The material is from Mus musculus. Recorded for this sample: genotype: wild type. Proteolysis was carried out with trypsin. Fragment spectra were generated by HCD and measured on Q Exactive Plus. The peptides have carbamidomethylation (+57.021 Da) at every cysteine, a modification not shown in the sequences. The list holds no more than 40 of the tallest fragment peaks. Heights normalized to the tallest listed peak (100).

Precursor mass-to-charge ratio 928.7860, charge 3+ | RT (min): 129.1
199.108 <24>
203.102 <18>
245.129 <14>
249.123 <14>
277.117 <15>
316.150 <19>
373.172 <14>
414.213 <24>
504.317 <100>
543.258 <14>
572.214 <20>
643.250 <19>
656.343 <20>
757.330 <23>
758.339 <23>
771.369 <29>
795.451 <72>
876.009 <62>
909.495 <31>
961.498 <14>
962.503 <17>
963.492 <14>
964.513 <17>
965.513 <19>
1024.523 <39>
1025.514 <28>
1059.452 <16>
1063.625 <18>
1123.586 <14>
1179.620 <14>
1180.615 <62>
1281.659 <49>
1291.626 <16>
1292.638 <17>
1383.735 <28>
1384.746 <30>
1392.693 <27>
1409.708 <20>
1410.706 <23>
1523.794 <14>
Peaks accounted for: {"internal-TP": 199.108, "b_2+": 203.102, "internal-PF": 245.129, "internal-TGVD": 373.172, "y_4+": 504.317, "internal-PTGWT": 543.258, "internal-PTGWTL": 656.343, "y_7+": 795.451, "y_8+": 909.495, "y_9+": 1024.523, "y_10+": 1123.586, "y_11+": 1180.615, "y_12+": 1281.659, "y_13-NH3+": 1392.693, "y_13+": 1409.708, "y_13+ M+1": 1410.706}
Call: TTPTGWTLDQCIQTGVDNPGHPFIK selected as M+1 - tentative, 45%; else TTPTGWTLDQCIQ[+0.9840]TGVDNPGHPFIK - speculative, 35%; else TTPTGWTLDQ[+0.9840]CIQTGVDNPGHPFIK - speculative, 10%
Protein match: Creatine kinase U-type, mitochondrial (Ckmt1, P30275) | Protein positions: 80-104 | Species: Mus musculus | Precursor neutral mass: 2783.336 Da (M+1 peak)